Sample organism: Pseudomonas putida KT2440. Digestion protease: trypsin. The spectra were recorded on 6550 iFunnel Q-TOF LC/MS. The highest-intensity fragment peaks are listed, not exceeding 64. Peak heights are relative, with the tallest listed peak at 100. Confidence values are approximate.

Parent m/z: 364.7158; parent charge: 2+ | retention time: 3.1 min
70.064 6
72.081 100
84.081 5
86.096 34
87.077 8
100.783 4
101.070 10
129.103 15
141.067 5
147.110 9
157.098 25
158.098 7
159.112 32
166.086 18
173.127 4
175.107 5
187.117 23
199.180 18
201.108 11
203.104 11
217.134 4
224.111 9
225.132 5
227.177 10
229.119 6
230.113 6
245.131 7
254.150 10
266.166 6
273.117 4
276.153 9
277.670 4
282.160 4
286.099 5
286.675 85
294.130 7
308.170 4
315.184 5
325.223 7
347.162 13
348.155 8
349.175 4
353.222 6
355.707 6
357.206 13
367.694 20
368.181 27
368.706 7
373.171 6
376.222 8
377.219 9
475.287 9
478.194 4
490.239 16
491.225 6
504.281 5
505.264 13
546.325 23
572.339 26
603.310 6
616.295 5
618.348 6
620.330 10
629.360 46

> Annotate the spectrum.
y1 +K 147.11, y3 +TQ 376.22, y4 +V 475.29, y5 +P 572.34, y5^2 286.68, y6 +G 629.36, y6^2 315.18, b2 +VG 157.10, b3 +P 254.15, b4 +V 353.22, y5-H2O^2 277.67, a2 129.10, a4 325.22, p-H2O^2 355.71, TQ internal 230.11, P immonium 70.06, V immonium 72.08, K-NH3 immonium 84.08, Q immonium 101.07

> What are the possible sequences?
VGPVTQK (prob. 98%)

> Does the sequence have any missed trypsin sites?
No missed sites.